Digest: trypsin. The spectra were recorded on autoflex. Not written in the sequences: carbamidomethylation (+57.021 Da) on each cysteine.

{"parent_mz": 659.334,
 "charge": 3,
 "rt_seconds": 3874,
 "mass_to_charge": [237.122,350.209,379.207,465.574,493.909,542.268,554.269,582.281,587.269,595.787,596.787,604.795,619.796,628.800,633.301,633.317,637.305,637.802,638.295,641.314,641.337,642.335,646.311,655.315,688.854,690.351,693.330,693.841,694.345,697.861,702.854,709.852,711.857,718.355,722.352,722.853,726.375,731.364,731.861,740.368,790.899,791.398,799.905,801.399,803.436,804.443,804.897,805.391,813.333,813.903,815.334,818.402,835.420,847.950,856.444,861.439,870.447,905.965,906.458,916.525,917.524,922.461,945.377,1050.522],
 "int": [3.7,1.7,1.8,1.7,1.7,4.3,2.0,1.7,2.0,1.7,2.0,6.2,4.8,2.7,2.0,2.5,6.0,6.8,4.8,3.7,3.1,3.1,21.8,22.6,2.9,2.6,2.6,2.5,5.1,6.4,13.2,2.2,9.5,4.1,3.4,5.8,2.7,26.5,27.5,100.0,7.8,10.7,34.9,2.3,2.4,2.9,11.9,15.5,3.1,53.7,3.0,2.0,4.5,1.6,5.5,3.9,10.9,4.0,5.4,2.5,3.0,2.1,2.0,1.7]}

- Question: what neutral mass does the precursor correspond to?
  Neutral mass = 3 × (m/z − 1.00728) = 1974.980 Da.

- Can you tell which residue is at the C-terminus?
  Phenylalanine, symbol F.

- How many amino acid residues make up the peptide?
  Length: 18 residues.

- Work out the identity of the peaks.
  m/z 237.122: y2
m/z 350.209: y3
m/z 379.207: b3
m/z 542.268: b4
m/z 641.337: b5
m/z 835.420: b7
m/z 922.461: b8
m/z 554.269: b10++
m/z 604.795: b11++
m/z 655.315: b12++
m/z 711.857: b13++
m/z 740.368: b14++
m/z 813.903: b15++
m/z 870.447: b16++
m/z 905.965: b17++
m/z 818.402: b7-NH3
m/z 595.787: b11-H2O++
m/z 646.311: b12-H2O++
m/z 702.854: b13-H2O++
m/z 731.364: b14-H2O++
m/z 731.861: b14-NH3++
m/z 804.897: b15-H2O++
m/z 805.391: b15-NH3++
m/z 861.439: b16-H2O++
m/z 906.458: b17++ isotope

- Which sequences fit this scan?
  QLHYVGHSQGTTIGFIAF
Confidence in the match: 99%

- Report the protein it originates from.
  Gastric triacylglycerol lipase (LIPF, P07098), residues 165 to 182.

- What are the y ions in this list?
  y2 and y3.

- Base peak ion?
  m/z 740.368 is assigned as b14++, that is, the first 14 residues (QLHYVGHSQGTTIG), charge 2+.

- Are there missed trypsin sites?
  None present.